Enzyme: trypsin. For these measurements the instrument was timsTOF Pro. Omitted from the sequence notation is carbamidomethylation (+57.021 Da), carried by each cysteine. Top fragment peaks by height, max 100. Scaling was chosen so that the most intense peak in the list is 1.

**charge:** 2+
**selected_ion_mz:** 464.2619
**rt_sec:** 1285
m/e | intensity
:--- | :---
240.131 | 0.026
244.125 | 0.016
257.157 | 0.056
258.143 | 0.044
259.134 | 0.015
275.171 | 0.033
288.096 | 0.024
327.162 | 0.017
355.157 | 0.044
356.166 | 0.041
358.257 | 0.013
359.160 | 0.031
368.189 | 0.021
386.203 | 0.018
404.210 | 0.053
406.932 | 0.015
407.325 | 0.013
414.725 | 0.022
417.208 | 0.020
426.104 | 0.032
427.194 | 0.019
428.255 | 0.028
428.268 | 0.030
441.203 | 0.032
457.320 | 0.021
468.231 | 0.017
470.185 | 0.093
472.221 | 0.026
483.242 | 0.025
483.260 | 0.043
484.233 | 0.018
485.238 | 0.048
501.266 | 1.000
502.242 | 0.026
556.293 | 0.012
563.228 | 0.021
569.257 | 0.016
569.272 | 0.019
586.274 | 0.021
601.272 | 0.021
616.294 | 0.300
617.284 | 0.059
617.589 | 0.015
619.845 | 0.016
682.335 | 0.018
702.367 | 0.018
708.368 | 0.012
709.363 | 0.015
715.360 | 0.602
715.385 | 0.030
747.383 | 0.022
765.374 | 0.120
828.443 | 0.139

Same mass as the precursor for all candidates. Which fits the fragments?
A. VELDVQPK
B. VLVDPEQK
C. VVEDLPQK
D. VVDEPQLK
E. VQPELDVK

B. The b and y ion matches total 3 for A, 7 for B, 4 for C, 2 for D and 3 for E.

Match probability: 0.99
What each peak is: {"501.266": "y4", "715.360": "y6", "616.294": "y5", "828.443": "y7", "470.185": "internal-DPEQ", "404.210": "y3", "258.143": "y2-NH3", "355.157": "internal-PEQ", "483.260": "y4-H2O", "275.171": "y2", "414.725": "y7++", "386.203": "y3-H2O", "484.233": "y4-NH3"}